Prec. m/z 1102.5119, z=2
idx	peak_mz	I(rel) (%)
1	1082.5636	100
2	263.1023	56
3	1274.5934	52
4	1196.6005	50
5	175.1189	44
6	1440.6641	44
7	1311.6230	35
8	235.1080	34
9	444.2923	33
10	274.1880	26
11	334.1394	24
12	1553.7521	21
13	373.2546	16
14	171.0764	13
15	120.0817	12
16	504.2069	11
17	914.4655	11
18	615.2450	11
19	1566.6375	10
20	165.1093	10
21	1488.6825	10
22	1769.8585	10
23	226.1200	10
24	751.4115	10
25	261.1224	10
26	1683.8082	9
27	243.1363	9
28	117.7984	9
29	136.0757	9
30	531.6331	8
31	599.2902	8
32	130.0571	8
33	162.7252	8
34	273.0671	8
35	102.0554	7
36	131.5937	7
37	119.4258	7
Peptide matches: none found

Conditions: The sample comes from Bacillus subtilis subsp. subtilis str. 168. Experimental condition: strain: 168. Digestion enzyme: trypsin. What were the spectra measured on? Q Exactive.